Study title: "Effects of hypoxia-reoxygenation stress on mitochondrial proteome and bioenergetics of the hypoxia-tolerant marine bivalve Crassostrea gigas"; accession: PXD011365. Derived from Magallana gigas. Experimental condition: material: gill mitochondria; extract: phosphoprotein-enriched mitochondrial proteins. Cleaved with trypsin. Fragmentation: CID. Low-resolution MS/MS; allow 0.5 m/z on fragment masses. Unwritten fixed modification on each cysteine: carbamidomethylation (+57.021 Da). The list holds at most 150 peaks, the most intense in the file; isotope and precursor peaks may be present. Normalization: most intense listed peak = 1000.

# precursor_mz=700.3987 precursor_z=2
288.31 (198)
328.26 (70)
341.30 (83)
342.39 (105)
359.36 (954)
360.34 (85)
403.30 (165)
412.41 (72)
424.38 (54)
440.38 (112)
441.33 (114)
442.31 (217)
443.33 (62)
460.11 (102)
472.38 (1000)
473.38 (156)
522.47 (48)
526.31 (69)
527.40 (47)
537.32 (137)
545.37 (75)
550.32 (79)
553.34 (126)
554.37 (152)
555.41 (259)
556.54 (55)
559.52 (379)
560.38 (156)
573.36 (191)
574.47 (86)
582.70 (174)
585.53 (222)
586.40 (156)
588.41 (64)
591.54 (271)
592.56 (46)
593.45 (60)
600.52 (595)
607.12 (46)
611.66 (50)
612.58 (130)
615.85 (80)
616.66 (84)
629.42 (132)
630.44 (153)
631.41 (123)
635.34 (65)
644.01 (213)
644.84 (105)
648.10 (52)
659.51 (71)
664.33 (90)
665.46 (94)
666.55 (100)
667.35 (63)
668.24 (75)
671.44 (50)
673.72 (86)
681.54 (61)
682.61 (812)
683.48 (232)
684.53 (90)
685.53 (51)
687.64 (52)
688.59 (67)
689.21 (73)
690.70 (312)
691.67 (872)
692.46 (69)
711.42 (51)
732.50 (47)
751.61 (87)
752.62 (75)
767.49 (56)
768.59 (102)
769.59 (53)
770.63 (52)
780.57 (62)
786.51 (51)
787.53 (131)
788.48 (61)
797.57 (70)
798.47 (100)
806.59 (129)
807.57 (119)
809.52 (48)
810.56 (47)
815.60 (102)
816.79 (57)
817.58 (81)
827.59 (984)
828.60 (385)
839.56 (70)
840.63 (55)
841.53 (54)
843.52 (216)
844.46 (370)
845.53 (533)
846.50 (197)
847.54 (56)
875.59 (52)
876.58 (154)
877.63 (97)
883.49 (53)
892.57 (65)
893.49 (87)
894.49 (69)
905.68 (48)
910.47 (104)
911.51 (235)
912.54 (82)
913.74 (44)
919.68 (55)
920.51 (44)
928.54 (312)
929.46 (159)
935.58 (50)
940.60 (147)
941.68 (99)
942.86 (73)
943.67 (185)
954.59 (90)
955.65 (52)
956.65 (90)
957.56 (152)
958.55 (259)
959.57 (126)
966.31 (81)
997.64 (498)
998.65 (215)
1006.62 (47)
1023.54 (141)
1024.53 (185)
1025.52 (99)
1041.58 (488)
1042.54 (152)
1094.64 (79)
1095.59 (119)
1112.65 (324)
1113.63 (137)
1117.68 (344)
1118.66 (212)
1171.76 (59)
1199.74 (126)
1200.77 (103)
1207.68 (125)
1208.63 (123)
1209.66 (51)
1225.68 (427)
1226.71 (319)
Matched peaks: no ion series assigned
Top candidate: no reliable match
Observed mass: 1398.783 Da